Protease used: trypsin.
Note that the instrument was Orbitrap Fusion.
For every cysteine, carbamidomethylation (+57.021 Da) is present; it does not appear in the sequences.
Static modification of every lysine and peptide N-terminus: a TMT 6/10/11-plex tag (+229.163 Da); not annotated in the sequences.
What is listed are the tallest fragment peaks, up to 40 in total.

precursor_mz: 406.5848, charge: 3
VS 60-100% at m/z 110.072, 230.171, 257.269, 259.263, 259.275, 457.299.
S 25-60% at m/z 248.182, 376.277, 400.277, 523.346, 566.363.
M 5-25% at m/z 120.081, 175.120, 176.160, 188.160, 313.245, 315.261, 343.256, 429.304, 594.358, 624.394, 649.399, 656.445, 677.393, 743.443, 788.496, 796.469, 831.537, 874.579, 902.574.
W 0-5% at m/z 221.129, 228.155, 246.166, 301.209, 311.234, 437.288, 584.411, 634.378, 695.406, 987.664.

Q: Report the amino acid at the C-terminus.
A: K = lysine.

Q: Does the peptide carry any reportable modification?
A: No reportable modification.

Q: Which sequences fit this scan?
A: LGGHTFK 99%

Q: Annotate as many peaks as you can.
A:
376.277	y1 +K
523.346	y2 +F
624.394	y3 +T
343.256	b1 +L
400.277	b2 +G
457.299	b3 +G
594.358	b4 +H
695.406	b5 +T
743.443	y4-18
677.393	b5-18
315.261	a1
429.304	a3
566.363	a4
110.072	imm H
120.081	imm F
230.171	cleaved tag

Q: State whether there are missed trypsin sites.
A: None.

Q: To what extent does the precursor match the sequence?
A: Calculated m/z 406.5851 implies an error of -0.7 ppm.

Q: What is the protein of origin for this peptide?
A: GMP reductase (guaC, O05269), residues 31 to 37.

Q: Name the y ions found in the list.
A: y1, y2 and y3.